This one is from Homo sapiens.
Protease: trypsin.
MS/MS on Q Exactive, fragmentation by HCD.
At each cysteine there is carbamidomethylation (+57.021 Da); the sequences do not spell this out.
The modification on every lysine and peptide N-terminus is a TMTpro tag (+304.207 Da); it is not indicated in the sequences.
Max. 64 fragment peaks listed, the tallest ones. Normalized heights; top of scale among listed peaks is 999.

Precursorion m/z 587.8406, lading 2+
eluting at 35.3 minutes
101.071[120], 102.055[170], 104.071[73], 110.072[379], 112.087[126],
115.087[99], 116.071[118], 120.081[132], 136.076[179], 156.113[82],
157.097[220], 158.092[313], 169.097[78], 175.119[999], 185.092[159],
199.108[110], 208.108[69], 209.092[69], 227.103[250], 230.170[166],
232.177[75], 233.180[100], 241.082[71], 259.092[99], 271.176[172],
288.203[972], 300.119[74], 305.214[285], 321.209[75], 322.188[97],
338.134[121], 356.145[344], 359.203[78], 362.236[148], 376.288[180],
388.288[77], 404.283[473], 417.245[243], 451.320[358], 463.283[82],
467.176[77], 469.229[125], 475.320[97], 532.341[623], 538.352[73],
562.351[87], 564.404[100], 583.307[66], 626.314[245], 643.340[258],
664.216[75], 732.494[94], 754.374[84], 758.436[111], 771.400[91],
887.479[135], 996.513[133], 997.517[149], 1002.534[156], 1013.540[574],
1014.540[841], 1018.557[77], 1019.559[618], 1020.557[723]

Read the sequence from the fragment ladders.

Charge 2+ and m/z 587.8406 put the neutral mass of the precursor at 1173.667 Da.

Stepping through the y ions from the C-terminus, beginning from water plus a proton (19.018):
y1 175.119: +156.101 = R
y2 288.203: +113.084 = L/I
y3 417.245: +129.042 = E
y5 643.340: +226.095 = a gap that could be E + P
y6 771.400: +128.060 = Q
From the last y ion to the intact peptide (MH+): 403.27 = V with the terminal +304.21

b series (read from the N-terminus; start 1.007, a proton):
b1 404.283: +403.276 = V with the terminal +304.21
b2 532.341: +128.058 = Q
b4 758.436: +226.095 = a gap that could be E + P
b5 887.479: +129.043 = E
Subtracting water and the last b ion from MH+: 269.18 = a gap that could be L/I + R

That gives VQ[gap 226.095]ELR; these steps do not settle the rest. Read L as L or I.

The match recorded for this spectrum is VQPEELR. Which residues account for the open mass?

The gap of 226.095 is PE, calculated 226.095.
The whole peptide comes to 1173.668 Da, against 1173.667 measured.

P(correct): 95%
Assignments:
imm. Q: 101.071
imm. E: 102.055
imm. R-NH3: 112.087
y_1-NH3: 158.092
y_1: 175.119
y_2-NH3: 271.176
y_2: 288.203
cleaved tag: 305.214
int. PEE-H2O: 338.134
int. PEE: 356.145
a_1: 376.288
b_1: 404.283
y_3: 417.245
int. PEEL: 469.229
b_2: 532.341
y_5-NH3: 626.314
y_5: 643.340
y_6-NH3: 754.374
b_4: 758.436
y_6: 771.400
b_5: 887.479